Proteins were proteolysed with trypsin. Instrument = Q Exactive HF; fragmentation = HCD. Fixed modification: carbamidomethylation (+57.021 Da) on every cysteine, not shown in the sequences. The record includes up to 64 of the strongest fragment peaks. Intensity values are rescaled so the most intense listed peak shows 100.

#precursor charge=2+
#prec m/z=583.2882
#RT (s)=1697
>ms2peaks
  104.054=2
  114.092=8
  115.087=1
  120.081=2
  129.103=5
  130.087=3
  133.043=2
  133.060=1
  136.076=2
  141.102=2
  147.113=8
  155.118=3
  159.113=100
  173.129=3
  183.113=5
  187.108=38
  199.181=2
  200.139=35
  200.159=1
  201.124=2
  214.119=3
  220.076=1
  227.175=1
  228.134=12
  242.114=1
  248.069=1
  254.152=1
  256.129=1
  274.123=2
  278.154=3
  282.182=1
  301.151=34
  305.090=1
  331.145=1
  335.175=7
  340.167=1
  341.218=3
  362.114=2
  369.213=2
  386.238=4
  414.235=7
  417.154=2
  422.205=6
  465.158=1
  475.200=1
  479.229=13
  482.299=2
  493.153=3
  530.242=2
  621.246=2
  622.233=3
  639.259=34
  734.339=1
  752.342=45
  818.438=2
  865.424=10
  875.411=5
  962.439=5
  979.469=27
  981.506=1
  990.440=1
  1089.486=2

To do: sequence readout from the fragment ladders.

The neutral mass is 1164.562 Da for the 2+ precursor at m/z 583.2882.

y ladder (C-terminus first), start = water + proton (19.018):
y1 147.113: +128.095 = K
y2 278.154: +131.041 = M
y3 335.175: +57.021 = G
y4 422.205: +87.030 = S
y5 479.229: +57.024 = G
y6 639.259: +160.030 = C(+57.02)
y7 752.342: +113.083 = L/I
y8 865.424: +113.082 = L/I
y9 979.469: +114.045 = N
End of the y ladder to MH+: 186.10 = a gap that may be S + V (this step gives no order)

b series, reading in from the N-terminus, initial value a proton (1.007):
b2 187.108: +186.101 = a gap that may be S + V (this step gives no order)
b3 301.151: +114.043 = N
b4 414.235: +113.084 = L/I

Putting the steps together: (186.101 Da)NLLCGSGMK. This is not a full sequence. L stands for leucine or isoleucine, which have the same mass.

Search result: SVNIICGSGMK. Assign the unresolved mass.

- SV: calculated 186.100, observed 186.101
The peptide's calculated mass is 1164.563 Da.

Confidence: 0.99
Ions assigned:
- y(1), 147.113
- y(2), 278.154
- y(3), 335.175
- y(4), 422.205
- y(5), 479.229
- y(6), 639.259
- y(7), 752.342
- y(8), 865.424
- y(9), 979.469
- b(2), 187.108
- b(3), 301.151
- b(4), 414.235
- y(1)-H2O, 129.103
- y(1)-NH3, 130.087
- y(6)-H2O, 621.246
- y(6)-NH3, 622.233
- y(7)-H2O, 734.339
- y(9)-NH3, 962.439
- a(2), 159.113
- a(4), 386.238
- int. II-CO, 199.181
- int. NI-CO, 200.139
- int. VN, 214.119
- int. II, 227.175
- int. NI, 228.134
- int. IC, 274.123
- int. CGS, 305.090
- int. ICG, 331.145
- int. NII, 341.218
- int. CGSG, 362.114
- imm(M), 104.054
- imm(C(cam)), 133.043